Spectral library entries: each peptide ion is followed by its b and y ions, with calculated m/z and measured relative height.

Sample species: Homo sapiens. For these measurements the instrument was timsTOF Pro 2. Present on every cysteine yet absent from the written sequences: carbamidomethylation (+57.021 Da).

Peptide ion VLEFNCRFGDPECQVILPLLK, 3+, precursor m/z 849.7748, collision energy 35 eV
<pre>
655.38 <100> y11++
696.50 <93> y6+
1168.08 <69> y19++
470.33 <43> y4+
583.42 <37> y5+
795.57 <37> y7+
876.88 <36> b14++
1103.56 <35> y18++
342.20 <30> b3+
619.78 <29> b10++
542.33 <26> y9++
923.63 <24> y8+
732.83 <23> b12++
1238.56 <21> b10+
926.41 <21> b15++
812.85 <21> b13++
1030.03 <20> y17++
460.23 <19> b7++
1083.66 <18> y9+
973.01 <14> y16++
1464.66 <11> b12+
462.32 <11> y8++
814.94 <11> y14++
213.16 <10> b2+
712.89 <10> y12++
1088.02 <10> b18++
668.31 <10> b11++
562.27 <10> b9++
603.31 <10> b5+
1201.11 <9> b20++
1309.75 <9> y11+
763.34 <9> b6+
892.99 <9> y15++
348.75 <8> y6++
1066.51 <8> b8+
982.95 <7> b16++
1123.54 <7> b9+
489.27 <7> b4+
919.45 <7> b7+
1144.56 <7> b19++
260.20 <7> y2+
741.41 <6> y13++
1224.62 <6> y20++
1039.50 <6> b17++
533.76 <6> b8++
373.28 <6> y3+
1212.70 <5> y10+
1424.78 <4> y12+
1481.80 <4> y13+
1335.61 <4> b11+
1624.69 <3> b13+
1628.87 <3> y14+
</pre>

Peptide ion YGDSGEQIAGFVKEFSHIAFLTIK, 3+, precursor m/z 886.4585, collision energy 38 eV
<pre>
423.15 <100> b4+
621.40 <85> y5+
480.17 <84> b5+
1025.08 <67> y18++
983.47 <65> b18++
926.93 <61> b17++
588.84 <60> y10++
1161.63 <59> y21++
868.99 <58> y15++
1219.14 <58> y22++
692.43 <56> y6+
1305.72 <55> y11+
609.22 <55> b6+
741.35 <54> b14++
921.39 <54> b9+
1118.11 <52> y20++
1089.60 <47> y19++
737.27 <46> b7+
961.05 <46> y17++
1092.52 <42> b20++
850.36 <41> b8+
1029.61 <41> y9+
766.95 <39> y13++
1433.82 <38> y12+
904.51 <38> y16++
1247.65 <37> y23++
1224.55 <25> b12+
942.58 <5> y8+
</pre>

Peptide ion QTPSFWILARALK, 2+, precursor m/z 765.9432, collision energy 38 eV
<pre>
671.46 <100> y6+
970.62 <87> y8+
784.54 <69> y7+
331.23 <62> y3+
260.20 <57> y2+
1117.69 <52> y9+
1204.72 <51> y10+
747.35 <48> b6+
558.37 <44> y5+
860.43 <43> b7+
561.27 <40> b5+
1301.77 <38> y11+
1271.69 <34> b11+
487.34 <31> y4+
</pre>

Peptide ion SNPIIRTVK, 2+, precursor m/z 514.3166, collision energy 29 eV
<pre>
826.55 <100> y7+
616.41 <59> y5+
729.50 <44> y6+
246.18 <28> y2+
412.22 <22> b4+
525.30 <19> b5+
299.14 <16> b3+
782.45 <16> b7+
881.52 <16> b8+
503.33 <14> y4+
</pre>

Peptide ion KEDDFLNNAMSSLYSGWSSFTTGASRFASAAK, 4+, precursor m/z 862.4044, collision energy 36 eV
<pre>
991.47 <100> y19++
524.24 <62> b9++
858.38 <32> b15++
488.72 <32> b8++
909.94 <30> y18++
584.31 <28> y12++
1047.47 <27> b9+
837.92 <25> y16++
744.88 <24> y15++
589.76 <23> b10++
862.39 <23> b7+
866.43 <23> y17++
676.79 <22> b12++
701.36 <21> y14++
633.28 <20> b11++
1135.05 <19> y22++
814.87 <19> b14++
1200.57 <16> y23++
635.27 <16> b5+
748.35 <16> b6+
1091.53 <16> y21++
657.84 <15> y13++
1465.66 <15> b13+
488.20 <15> b4+
1048.02 <13> y20++
976.44 <13> b8+
1352.58 <13> b12+
1674.82 <13> y16+
1178.51 <12> b10+
258.14 <11> b2+
965.52 <11> y10+
1265.55 <11> b11+
1167.61 <11> y12+
837.46 <9> y8+
1628.73 <6> b14+
733.34 <2> b13++
</pre>

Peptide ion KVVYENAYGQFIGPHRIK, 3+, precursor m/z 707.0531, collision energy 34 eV
<pre>
325.71 <100> y5++
693.89 <69> y12++
354.22 <59> y6++
946.49 <59> y16++
484.30 <57> y8++
896.96 <53> y15++
260.20 <48> y2+
996.03 <47> y17++
490.30 <44> b4+
576.84 <44> y10++
410.76 <43> y7++
750.91 <41> y13++
548.32 <41> y9++
650.32 <40> b11++
706.86 <37> b12++
733.39 <33> b6+
512.76 <32> b9++
658.37 <32> y11++
707.43 <31> y6+
815.43 <31> y14++
820.52 <28> y7+
1024.51 <28> b9+
1095.64 <27> y9+
1469.74 <25> b13+
967.58 <24> y8+
619.34 <22> b5+
804.43 <21> b7+
930.48 <21> b16++
650.41 <20> y5+
416.30 <19> y3+
1152.66 <19> y10+
576.79 <18> b10++
327.24 <18> b3+
1152.57 <16> b10+
967.49 <15> b8+
553.36 <14> y4+
1299.64 <14> b11+
1500.81 <12> y13+
1412.72 <10> b12+
</pre>

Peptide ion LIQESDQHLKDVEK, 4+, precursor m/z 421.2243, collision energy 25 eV
<pre>
498.78 <100> y8++
664.33 <67> y11++
375.22 <60> y3+
599.81 <56> y10++
227.18 <44> b2+
556.29 <43> y9++
731.43 <38> y6+
728.36 <37> y12++
</pre>

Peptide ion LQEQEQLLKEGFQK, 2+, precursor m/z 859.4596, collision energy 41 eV
<pre>
479.26 <100> y4+
371.19 <73> b3+
608.30 <67> y5+
1476.77 <65> y12+
422.24 <60> y3+
982.52 <55> b8+
1219.67 <55> y10+
756.35 <51> b6+
849.48 <50> y7+
962.57 <46> y8+
869.44 <44> b7+
1239.66 <39> b10+
628.29 <35> b5+
499.25 <32> b4+
1090.63 <27> y9+
1110.62 <27> b9+
736.40 <27> y6+
1347.73 <14> y11+
</pre>

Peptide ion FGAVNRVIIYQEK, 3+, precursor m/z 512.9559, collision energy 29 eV
<pre>
695.40 <100> y12++
631.36 <98> b11++
666.89 <81> y11++
695.88 <72> b12++
631.37 <62> y10++
793.45 <57> y6+
581.83 <54> y9++
276.16 <51> y2+
524.81 <47> y8++
744.42 <43> b7+
323.18 <41> b6++
645.35 <38> b6+
680.36 <36> y5+
970.58 <32> b9+
404.21 <31> y3+
567.28 <28> y4+
857.50 <27> b8+
892.51 <27> y7+
205.10 <17> b2+
372.71 <11> b7++
</pre>